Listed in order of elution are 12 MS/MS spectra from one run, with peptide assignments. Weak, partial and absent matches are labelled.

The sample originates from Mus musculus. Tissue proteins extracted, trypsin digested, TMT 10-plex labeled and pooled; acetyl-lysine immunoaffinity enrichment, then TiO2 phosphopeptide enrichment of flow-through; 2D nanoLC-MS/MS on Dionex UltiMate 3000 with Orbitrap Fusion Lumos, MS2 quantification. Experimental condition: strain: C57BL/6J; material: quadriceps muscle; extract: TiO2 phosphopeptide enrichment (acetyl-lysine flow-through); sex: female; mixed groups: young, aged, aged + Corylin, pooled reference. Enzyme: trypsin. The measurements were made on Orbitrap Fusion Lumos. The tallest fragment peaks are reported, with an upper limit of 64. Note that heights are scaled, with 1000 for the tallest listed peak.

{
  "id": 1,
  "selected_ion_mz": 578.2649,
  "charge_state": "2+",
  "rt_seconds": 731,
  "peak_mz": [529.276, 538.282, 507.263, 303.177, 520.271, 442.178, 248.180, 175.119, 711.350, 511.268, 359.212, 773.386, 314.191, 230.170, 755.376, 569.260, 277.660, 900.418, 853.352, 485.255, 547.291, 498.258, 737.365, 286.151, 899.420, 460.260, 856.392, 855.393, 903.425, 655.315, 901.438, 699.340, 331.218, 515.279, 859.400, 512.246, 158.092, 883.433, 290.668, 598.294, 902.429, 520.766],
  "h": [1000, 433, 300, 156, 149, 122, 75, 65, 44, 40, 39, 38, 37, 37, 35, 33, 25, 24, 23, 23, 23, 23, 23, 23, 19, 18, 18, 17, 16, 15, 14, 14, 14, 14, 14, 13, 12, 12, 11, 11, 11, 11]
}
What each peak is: 175.12 = y1 | 303.18 = y2 | 529.28 = y4 | 359.21 = b1 | 460.26 = b2 | 853.35 = b5 | 158.09 = y1-NH3 | 286.15 = y2-NH3 | 512.25 = y4-NH3 | 598.29 = y5-H3PO4 | 699.34 = y6-H3PO4 | 755.38 = b5-H3PO4 | 883.43 = b6-H3PO4 | 331.22 = a1 | 569.26 = prec-H2O^2 | 230.17 = intact tag
Putative peptide: [+229.1629]-ETS[+79.9663]PEQR
Chance of being right: 0.99
PTMs: a TMT 6/10/11-plex tag on the N-terminus and phosphorylation on S3
Intensity explained: 49%
Protein match: Desmin (Des, P31001)
Precursor neutral mass: 1154.515 Da

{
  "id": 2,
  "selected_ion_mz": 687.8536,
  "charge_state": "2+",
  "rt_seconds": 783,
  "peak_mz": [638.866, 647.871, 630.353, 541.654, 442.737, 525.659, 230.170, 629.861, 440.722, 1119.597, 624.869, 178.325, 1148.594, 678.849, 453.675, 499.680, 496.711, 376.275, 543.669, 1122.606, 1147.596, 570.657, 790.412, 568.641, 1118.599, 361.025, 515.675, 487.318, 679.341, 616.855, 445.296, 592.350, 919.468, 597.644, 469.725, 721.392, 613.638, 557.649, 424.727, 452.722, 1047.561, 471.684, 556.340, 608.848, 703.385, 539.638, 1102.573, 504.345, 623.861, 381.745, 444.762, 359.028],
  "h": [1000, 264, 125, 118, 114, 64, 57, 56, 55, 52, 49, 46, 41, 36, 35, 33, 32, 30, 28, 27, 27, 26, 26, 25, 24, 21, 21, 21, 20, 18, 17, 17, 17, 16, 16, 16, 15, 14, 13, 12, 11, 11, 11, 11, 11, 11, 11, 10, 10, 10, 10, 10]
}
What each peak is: 376.28 = y1 | 592.35 = y3 | 721.39 = y4 | 487.32 = b2 | 703.39 = y4-H2O | 790.41 = y5-H3PO4 | 556.34 = b3-H3PO4 | 638.87 = prec-H3PO4^2 | 678.85 = prec-H2O^2 | 679.34 = prec-NH3^2 | 230.17 = intact tag
Putative peptide: [+229.1629]-TRS[+79.9663]ESEK[+229.1629]
Chance of being right: 0.95
PTMs: a TMT 6/10/11-plex tag on the N-terminus, phosphorylation on S3 and a TMT 6/10/11-plex tag on K7
Intensity explained: 45%
Protein match: Histone-lysine N-methyltransferase NSD3 (Nsd3, Q6P2L6)
Precursor neutral mass: 1373.693 Da

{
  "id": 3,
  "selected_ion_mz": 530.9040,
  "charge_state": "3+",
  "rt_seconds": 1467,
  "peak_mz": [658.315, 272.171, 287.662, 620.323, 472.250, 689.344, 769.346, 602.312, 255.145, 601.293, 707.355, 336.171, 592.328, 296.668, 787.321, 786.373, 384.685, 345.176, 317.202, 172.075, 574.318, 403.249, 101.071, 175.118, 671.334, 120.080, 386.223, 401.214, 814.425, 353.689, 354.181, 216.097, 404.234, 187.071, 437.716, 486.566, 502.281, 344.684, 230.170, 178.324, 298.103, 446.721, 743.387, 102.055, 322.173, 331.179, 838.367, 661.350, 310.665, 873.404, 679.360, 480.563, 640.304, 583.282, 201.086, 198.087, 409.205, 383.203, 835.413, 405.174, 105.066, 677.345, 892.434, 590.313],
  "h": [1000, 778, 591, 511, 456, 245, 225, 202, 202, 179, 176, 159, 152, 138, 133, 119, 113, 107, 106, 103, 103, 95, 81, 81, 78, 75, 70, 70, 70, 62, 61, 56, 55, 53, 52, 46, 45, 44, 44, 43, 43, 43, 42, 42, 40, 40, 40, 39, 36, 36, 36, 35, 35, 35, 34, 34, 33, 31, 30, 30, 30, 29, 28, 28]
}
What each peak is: 175.12 = y1 | 272.17 = y2 | 401.21 = y3 | 472.25 = y4 | 601.29 = y5 | 658.32 = y6 | 786.37 = y7 | 873.40 = y8 | 317.20 = b1 | 404.23 = b2 | 255.15 = y2-NH3 | 383.20 = y3-H2O | 583.28 = y5-H2O | 640.30 = y6-H2O | 769.35 = y7-NH3 | 384.69 = y7-H2O^2 | 386.22 = b2-H2O | 620.32 = b4-H3PO4 | 707.36 = b5-H3PO4 | 787.32 = b5-H2O | 835.41 = b6-H3PO4 | 892.43 = b7-H3PO4 | 187.07 = internal GE | 198.09 = internal SQ-H2O | 201.09 = internal EA | 216.10 = internal SQ | 101.07 = imm Q | 102.06 = imm E | 120.08 = imm F | 230.17 = intact tag
Putative peptide: [+229.1629]-SSS[+79.9663]FSQGEAEPR
Chance of being right: 0.95
PTMs: a TMT 6/10/11-plex tag on the N-terminus and phosphorylation on S3
Intensity explained: 62%
Protein match: Striated muscle-specific serine/threonine-protein kinase (Speg, Q62407)
Precursor neutral mass: 1589.690 Da

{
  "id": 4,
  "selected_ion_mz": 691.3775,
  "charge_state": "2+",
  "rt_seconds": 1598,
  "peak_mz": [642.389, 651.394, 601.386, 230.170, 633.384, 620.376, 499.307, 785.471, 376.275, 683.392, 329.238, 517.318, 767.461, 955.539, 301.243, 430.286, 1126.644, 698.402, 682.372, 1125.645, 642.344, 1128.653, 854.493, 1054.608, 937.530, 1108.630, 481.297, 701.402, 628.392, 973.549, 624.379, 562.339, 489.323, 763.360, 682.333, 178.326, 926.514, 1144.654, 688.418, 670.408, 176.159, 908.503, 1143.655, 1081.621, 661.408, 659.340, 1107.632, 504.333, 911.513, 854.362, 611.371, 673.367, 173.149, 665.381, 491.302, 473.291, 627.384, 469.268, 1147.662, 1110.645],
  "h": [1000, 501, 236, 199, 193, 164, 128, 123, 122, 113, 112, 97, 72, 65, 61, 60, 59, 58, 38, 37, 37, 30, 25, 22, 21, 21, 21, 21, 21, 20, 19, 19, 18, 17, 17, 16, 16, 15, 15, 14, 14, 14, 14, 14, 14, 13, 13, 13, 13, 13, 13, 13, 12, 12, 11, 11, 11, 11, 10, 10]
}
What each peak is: 376.28 = y1 | 504.33 = y2 | 601.39 = y3 | 688.42 = y4 | 785.47 = y5 | 329.24 = b1 | 430.29 = b2 | 670.41 = y4-H2O | 767.46 = y5-H2O | 854.49 = y6-H3PO4 | 955.54 = y7-H3PO4 | 499.31 = b3-H3PO4 | 683.39 = b5-H3PO4 | 763.36 = b5-H2O | 908.50 = b7-H3PO4 | 301.24 = a1 | 642.39 = prec-H3PO4^2 | 682.37 = prec-H2O^2 | 230.17 = intact tag
Putative peptide: [+229.1629]-VTS[+79.9663]PSPQK[+229.1629]
Chance of being right: 0.95
PTMs: a TMT 6/10/11-plex tag on the N-terminus, phosphorylation on S3 and a TMT 6/10/11-plex tag on K8
Intensity explained: 59%
Protein match: Nascent polypeptide-associated complex subunit alpha, muscle-specific form (Naca, P70670)
Precursor neutral mass: 1380.740 Da

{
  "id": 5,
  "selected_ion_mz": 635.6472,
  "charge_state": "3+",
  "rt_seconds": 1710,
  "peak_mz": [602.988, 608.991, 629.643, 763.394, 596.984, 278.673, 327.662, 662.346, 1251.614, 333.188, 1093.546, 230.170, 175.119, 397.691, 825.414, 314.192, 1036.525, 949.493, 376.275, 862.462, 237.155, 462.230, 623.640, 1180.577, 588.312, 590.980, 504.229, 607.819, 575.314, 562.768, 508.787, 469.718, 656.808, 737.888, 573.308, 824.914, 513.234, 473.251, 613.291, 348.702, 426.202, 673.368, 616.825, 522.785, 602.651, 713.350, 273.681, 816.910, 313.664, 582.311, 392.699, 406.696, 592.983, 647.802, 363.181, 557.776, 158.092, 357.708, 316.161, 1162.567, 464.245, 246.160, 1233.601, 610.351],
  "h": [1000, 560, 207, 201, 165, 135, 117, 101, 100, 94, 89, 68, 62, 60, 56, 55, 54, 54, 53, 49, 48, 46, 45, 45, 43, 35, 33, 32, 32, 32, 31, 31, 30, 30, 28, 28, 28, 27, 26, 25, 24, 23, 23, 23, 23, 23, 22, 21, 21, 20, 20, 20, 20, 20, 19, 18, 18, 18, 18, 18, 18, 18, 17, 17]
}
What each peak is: 175.12 = y1 | 333.19 = y3 | 462.23 = y4 | 575.31 = y5 | 662.35 = y6 | 763.39 = y7 | 862.46 = y8 | 949.49 = y9 | 1036.53 = y10 | 1093.55 = y11 | 1180.58 = y12 | 1251.61 = y13 | 237.16 = b2^2 | 327.66 = b3^2 | 363.18 = b4^2 | 406.70 = b5^2 | 158.09 = y1-NH3 | 316.16 = y3-NH3 | 1162.57 = y12-H2O | 1233.60 = y13-H2O | 278.67 = b3-H3PO4^2 | 314.19 = b4-H3PO4^2 | 357.71 = b5-H3PO4^2 | 397.69 = b5-H2O^2 | 426.20 = b6-H2O^2 | 469.72 = b7-H2O^2 | 473.25 = b8-H3PO4^2 | 513.23 = b8-H2O^2 | 522.79 = b9-H3PO4^2 | 562.77 = b9-H2O^2 | 573.31 = b10-H3PO4^2 | 613.29 = b10-H2O^2 | 616.83 = b11-H3PO4^2 | 656.81 = b11-H2O^2 | 673.37 = b12-H3PO4^2 | 713.35 = b12-H2O^2 | 737.89 = b13-H3PO4^2 | 602.99 = prec-H3PO4^3 | 629.64 = prec-H2O^3 | 230.17 = intact tag
Putative peptide: [+229.1629]-SRT[+79.9663]ASGSSVTSLEGTR
Chance of being right: 0.55
Close rivals: [+229.1629]-S[+79.9663]RTASGSSVTSLEGTR (0.40)
Protein match: Protein NDRG1 (Ndrg1, Q62433)
Precursor neutral mass: 1903.920 Da

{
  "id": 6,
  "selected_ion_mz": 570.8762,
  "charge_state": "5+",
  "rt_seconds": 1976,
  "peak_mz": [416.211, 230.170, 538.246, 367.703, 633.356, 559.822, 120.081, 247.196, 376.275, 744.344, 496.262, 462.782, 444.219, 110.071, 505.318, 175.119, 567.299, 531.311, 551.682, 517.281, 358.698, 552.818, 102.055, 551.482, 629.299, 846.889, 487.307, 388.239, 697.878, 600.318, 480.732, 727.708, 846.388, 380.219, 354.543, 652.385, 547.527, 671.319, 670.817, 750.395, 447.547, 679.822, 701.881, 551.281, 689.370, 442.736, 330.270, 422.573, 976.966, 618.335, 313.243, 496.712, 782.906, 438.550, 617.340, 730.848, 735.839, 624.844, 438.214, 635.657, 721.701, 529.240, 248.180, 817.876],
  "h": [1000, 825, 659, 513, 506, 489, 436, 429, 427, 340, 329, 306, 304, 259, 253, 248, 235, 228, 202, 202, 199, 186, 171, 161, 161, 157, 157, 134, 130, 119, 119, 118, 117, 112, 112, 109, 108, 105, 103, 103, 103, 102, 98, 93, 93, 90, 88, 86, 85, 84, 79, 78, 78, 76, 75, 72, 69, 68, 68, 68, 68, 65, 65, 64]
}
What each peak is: 175.12 = y1 | 496.26 = y4 | 567.30 = y5 | 462.78 = y6^2 | 531.31 = y7^2 | 354.54 = y7^3 | 559.82 = y8^2 | 633.36 = y9^2 | 422.57 = y9^3 | 697.88 = y10^2 | 388.24 = b2 | 358.70 = b5^2 | 416.21 = b6^2 | 480.73 = b7^2 | 538.25 = b8^2 | 624.84 = y9-NH3^2 | 689.37 = y10-NH3^2 | 782.91 = y12-H3PO4^2 | 529.24 = b8-H2O^2 | 629.30 = b10-H3PO4^2 | 679.82 = b11-H3PO4^2 | 744.34 = b12-H3PO4^2 | 817.88 = b13-H3PO4^2 | 846.39 = b14-H3PO4^2 | 551.28 = prec-H3PO4^5 | 102.06 = imm E | 110.07 = imm H | 120.08 = imm F | 230.17 = intact tag | 551.48 = prec-H3PO4^5+i | 551.68 = prec-H3PO4^5+2i | 846.89 = b14-H3PO4^2+i
Putative peptide: [+229.1629]-ASRGDDEDIS[+79.9663]TEFGHK[+229.1629]APSHR
Chance of being right: 0.80
Close rivals: [+229.1629]-ASRGDDEDIST[+79.9663]EFGHK[+229.1629]APSHR (0.15)
Protein match: Histidine-rich calcium-binding protein (Hrc, Q9WVE4)
Precursor neutral mass: 2849.345 Da

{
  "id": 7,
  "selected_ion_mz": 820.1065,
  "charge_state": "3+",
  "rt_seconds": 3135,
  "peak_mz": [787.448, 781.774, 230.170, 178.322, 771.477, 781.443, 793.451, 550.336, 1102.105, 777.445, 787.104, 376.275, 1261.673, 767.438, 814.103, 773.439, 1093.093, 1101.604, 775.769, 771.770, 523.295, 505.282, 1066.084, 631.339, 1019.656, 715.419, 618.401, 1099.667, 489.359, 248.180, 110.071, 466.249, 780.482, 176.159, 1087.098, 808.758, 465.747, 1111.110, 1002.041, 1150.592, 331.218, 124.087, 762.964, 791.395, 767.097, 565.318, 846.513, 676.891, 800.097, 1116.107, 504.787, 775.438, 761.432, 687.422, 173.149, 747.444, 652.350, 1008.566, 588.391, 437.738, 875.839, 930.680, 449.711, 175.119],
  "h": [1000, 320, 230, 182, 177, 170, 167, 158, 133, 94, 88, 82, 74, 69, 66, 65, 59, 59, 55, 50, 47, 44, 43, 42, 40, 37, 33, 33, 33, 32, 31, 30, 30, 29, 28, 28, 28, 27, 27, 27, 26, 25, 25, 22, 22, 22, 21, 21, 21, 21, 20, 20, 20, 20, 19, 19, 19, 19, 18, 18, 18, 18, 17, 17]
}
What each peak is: 376.28 = y1 | 489.36 = y2 | 618.40 = y3 | 747.44 = y4 | 846.51 = y5 | 1099.67 = y7 | 550.34 = y7^2 | 331.22 = b1 | 565.32 = b3 | 652.35 = b4 | 1008.57 = b7 | 504.79 = b7^2 | 676.89 = y10-H3PO4^2 | 1261.67 = b10-H3PO4 | 631.34 = b10-H3PO4^2 | 787.45 = prec-H3PO4^3 | 814.10 = prec-H2O^3 | 230.17 = intact tag
Putative peptide: [+229.1629]-TSFSLSRPSS[+79.9663]PRVEELK[+229.1629]
Chance of being right: 0.95
Close rivals: [+229.1629]-TSFSLSRPS[+79.9663]SPRVEELK[+229.1629] (0.05)
PTMs: a TMT 6/10/11-plex tag on the N-terminus, phosphorylation on S10 and a TMT 6/10/11-plex tag on K17
Intensity explained: 43%
Protein match: RNA exonuclease 1 homolog (Rexo1, Q7TT28)
Precursor neutral mass: 2457.298 Da

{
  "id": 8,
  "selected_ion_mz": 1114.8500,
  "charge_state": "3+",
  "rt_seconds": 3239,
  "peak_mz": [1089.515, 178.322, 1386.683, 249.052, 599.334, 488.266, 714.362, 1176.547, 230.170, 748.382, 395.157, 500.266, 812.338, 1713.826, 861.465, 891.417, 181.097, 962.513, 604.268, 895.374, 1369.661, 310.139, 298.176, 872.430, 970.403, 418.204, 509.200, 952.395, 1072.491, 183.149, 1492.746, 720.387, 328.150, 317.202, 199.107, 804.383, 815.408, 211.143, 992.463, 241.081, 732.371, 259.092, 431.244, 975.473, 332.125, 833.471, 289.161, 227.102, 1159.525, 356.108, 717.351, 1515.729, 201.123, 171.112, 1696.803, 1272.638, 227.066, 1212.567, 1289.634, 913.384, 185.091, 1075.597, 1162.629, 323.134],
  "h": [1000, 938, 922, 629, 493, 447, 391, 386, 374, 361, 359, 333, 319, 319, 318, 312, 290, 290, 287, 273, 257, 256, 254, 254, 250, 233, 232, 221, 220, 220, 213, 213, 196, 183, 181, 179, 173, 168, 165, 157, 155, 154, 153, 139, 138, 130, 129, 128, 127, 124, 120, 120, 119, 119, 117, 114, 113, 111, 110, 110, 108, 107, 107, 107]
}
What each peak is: 289.16 = y2 | 418.20 = y3 | 604.27 = y5 | 717.35 = y6 | 804.38 = y7 | 891.42 = y8 | 992.46 = y9 | 1089.52 = y10 | 1176.55 = y11 | 1289.63 = y12 | 1386.68 = y13 | 1515.73 = y14 | 1713.83 = y16 | 317.20 = b1 | 431.24 = b2 | 812.34 = b5 | 913.38 = b6 | 970.40 = b7 | 1072.49 = y10-NH3 | 1159.53 = y11-NH3 | 1369.66 = y13-NH3 | 1696.80 = y16-NH3 | 500.27 = b3-H3PO4 | 599.33 = b4-H3PO4 | 714.36 = b5-H3PO4 | 815.41 = b6-H3PO4 | 895.37 = b6-H2O | 872.43 = b7-H3PO4 | 952.40 = b7-H2O | 171.11 = internal LG | 181.10 = internal TP-H2O | 183.15 = internal PL-CO | 185.09 = internal PS | 199.11 = internal TP | 201.12 = internal SL | 211.14 = internal PL | 227.10 = internal EP | 241.08 = internal EE-H2O | 259.09 = internal EE | 298.18 = internal PLS | 310.14 = internal PTE-H2O | 328.15 = internal PTE | 230.17 = intact tag
Putative peptide: [+229.1629]-SNS[+79.9663]VDTGPSSSLSTPTEPLSPTSSLGEERN
Chance of being right: 0.99
PTMs: a TMT 6/10/11-plex tag on the N-terminus and phosphorylation on S3
Intensity explained: 67%
Protein match: Glycogen [starch] synthase, muscle (Gys1, Q9Z1E4)
Precursor neutral mass: 3341.528 Da

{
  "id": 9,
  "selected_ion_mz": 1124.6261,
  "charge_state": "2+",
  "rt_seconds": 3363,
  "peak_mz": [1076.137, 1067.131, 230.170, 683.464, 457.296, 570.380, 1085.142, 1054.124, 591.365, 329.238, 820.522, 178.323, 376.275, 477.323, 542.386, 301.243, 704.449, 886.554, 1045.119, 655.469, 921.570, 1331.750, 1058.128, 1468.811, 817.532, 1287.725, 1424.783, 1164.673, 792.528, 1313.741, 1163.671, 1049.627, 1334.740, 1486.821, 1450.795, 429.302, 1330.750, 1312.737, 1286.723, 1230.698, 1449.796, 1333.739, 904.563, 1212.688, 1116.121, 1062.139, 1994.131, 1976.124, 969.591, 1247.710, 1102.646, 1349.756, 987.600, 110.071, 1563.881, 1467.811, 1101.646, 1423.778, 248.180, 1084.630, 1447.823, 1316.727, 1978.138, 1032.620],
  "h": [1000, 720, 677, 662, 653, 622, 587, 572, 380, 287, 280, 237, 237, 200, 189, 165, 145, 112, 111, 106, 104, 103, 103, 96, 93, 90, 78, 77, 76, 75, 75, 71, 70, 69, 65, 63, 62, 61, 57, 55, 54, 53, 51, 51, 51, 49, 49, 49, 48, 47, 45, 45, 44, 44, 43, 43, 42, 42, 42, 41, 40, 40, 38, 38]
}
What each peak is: 376.28 = y1 | 477.32 = y2 | 591.37 = y3 | 704.45 = y4 | 817.53 = y5 | 329.24 = b1 | 457.30 = b2 | 570.38 = b3 | 683.46 = b4 | 820.52 = b5 | 921.57 = b6 | 1049.63 = b7 | 1163.67 = b8 | 886.55 = y6-H3PO4 | 987.60 = y7-H3PO4 | 1101.65 = y8-H3PO4 | 1330.75 = y10-H3PO4 | 1467.81 = y11-H3PO4 | 1333.74 = b10-H3PO4 | 301.24 = a1 | 429.30 = a2 | 542.39 = a3 | 655.47 = a4 | 792.53 = a5 | 1116.12 = prec-NH3^2 | 110.07 = imm H | 230.17 = intact tag | 1102.65 = y8-H3PO4+i | 1164.67 = b8+i | 1334.74 = b10-H3PO4+i
Putative peptide: [+229.1629]-VQLLHTQNTS[+79.9663]LINTK[+229.1629]
Chance of being right: 0.55
Close rivals: [+229.1629]-VQLLHTQNT[+79.9663]SLINTK[+229.1629] (0.45)
Precursor neutral mass: 2247.238 Da

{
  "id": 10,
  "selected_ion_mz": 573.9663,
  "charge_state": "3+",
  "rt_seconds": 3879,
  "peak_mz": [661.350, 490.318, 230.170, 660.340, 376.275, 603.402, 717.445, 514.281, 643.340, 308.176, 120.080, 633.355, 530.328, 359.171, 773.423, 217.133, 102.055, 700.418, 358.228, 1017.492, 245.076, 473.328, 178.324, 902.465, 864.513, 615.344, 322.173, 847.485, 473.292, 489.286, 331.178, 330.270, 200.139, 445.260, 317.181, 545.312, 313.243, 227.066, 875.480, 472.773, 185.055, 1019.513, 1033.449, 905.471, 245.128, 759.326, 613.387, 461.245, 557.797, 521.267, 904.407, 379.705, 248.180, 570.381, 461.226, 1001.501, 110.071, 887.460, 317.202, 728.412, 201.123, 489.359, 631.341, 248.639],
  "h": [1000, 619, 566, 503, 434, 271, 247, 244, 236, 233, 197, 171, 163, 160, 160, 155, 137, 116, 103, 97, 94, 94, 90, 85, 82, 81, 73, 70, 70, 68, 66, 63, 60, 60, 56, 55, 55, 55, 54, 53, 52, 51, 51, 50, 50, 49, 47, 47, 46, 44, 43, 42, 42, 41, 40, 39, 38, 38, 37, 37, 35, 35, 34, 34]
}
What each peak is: 376.28 = y1 | 490.32 = y2 | 603.40 = y3 | 717.45 = y4 | 864.51 = y5 | 358.23 = b1 | 445.26 = b2 | 759.33 = b4 | 473.29 = y2-NH3 | 700.42 = y4-NH3 | 847.49 = y5-NH3 | 472.77 = y6-NH3^2 | 514.28 = b3-H3PO4 | 661.35 = b4-H3PO4 | 905.47 = b6-H3PO4 | 1019.51 = b7-H3PO4 | 217.13 = internal FP-CO | 245.13 = internal FP | 359.17 = internal PFN | 120.08 = imm F | 230.17 = intact tag
Putative peptide: [+229.1629]-QSS[+79.9663]FPFNLNK[+229.1629]
Chance of being right: 0.95
PTMs: a TMT 6/10/11-plex tag on the N-terminus, phosphorylation on S3 and a TMT 6/10/11-plex tag on K10
Intensity explained: 57%
Protein match: Serine/threonine-protein phosphatase 2A 56 kDa regulatory subunit (Ppp2r5d, Q7TNL5)
Precursor neutral mass: 1718.877 Da

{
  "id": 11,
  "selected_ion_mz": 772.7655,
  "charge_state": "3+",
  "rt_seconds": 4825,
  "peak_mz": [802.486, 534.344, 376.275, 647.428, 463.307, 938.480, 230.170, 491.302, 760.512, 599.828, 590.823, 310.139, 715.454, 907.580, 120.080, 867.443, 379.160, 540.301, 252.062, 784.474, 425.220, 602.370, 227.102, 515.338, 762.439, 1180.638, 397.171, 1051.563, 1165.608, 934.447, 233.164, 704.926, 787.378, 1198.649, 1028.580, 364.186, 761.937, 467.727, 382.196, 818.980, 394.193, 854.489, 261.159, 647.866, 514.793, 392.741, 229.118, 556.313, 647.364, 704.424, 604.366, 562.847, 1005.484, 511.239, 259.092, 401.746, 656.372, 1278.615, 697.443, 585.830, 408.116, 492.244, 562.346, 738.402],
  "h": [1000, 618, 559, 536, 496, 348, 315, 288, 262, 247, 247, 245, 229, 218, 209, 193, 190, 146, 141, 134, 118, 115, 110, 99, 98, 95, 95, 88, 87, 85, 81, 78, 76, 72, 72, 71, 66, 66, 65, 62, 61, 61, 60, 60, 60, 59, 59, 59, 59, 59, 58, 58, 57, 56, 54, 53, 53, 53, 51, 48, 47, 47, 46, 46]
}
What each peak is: 376.28 = y1 | 463.31 = y2 | 534.34 = y3 | 647.43 = y4 | 760.51 = y5 | 907.58 = y6 | 515.34 = b3 | 602.37 = b4 | 715.45 = b5 | 802.49 = b6 | 1028.58 = b8 | 697.44 = b5-H2O | 784.47 = b6-H2O | 1198.65 = b10-H3PO4 | 1278.62 = b10-H2O | 227.10 = internal PE | 233.16 = internal LF-CO | 261.16 = internal LF | 408.12 = internal PET[+79.9663] | 120.08 = imm F | 230.17 = intact tag
Putative peptide: [+229.1629]-TLASLSPET[+79.9663]SLFIIASK[+229.1629]
Chance of being right: 0.80
Close rivals: [+229.1629]-TLASLSPETS[+79.9663]LFIIASK[+229.1629] (0.20)
Precursor neutral mass: 2315.275 Da

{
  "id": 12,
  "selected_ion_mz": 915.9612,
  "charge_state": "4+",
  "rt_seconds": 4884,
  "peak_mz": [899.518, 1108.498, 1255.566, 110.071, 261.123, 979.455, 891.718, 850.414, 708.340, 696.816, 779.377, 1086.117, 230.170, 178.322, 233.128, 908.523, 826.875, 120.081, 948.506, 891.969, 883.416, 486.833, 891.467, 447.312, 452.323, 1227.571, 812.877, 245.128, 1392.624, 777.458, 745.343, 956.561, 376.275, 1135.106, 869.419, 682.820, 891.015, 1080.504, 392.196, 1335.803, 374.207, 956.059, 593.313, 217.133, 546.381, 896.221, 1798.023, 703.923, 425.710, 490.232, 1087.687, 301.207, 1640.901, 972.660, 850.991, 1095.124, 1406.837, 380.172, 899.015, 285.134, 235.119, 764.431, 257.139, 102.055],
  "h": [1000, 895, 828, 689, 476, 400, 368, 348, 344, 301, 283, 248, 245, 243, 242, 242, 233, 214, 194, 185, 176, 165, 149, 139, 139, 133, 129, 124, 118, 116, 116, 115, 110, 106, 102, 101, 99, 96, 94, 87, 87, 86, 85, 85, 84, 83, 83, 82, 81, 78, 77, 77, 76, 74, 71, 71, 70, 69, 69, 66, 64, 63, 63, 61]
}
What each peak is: 376.28 = y1 | 447.31 = y2 | 546.38 = y3 | 452.32 = y4^2 | 948.51 = y12^2 | 1135.11 = y15^2 | 301.21 = b1 | 593.31 = b3 | 708.34 = b4 | 779.38 = b5 | 850.41 = b6 | 979.46 = b7 | 1108.50 = b8 | 1255.57 = b9 | 1392.62 = b10 | 696.82 = b10^2 | 745.34 = b11^2 | 826.88 = b12^2 | 883.42 = b13^2 | 972.66 = y5-H3PO4 | 486.83 = y5-H3PO4^2 | 1087.69 = y6-H3PO4 | 1335.80 = y8-H3PO4 | 1406.84 = y9-H3PO4 | 703.92 = y9-H3PO4^2 | 777.46 = y10-H3PO4^2 | 850.99 = y11-H3PO4^2 | 1798.02 = y12-H3PO4 | 899.52 = y12-H3PO4^2 | 956.06 = y13-H3PO4^2 | 1086.12 = y15-H3PO4^2 | 1080.50 = a8 | 1227.57 = a9 | 891.47 = prec-H3PO4^4 | 217.13 = internal PF-CO | 233.13 = internal PY-CO | 235.12 = internal HP | 245.13 = internal PF | 257.14 = internal FH-CO | 261.12 = internal PY | 285.13 = internal FH | 374.21 = internal PYI | 392.20 = internal PFF | 102.06 = imm E | 110.07 = imm H | 120.08 = imm F | 230.17 = intact tag | 891.72 = prec-H3PO4^4+i | 891.97 = prec-H3PO4^4+2i | 956.56 = y13-H3PO4^2+i
Putative peptide: [+229.1629]-AYEDAAEEFHPYIPFFATFDS[+79.9663]K[+229.1629]VAK[+229.1629]
Chance of being right: 0.99
PTMs: a TMT 6/10/11-plex tag on the N-terminus, phosphorylation on S21, a TMT 6/10/11-plex tag on K22 and a TMT 6/10/11-plex tag on K25
Intensity explained: 88%
Protein match: Calsequestrin-1 (Casq1, O09165)
Precursor neutral mass: 3659.816 Da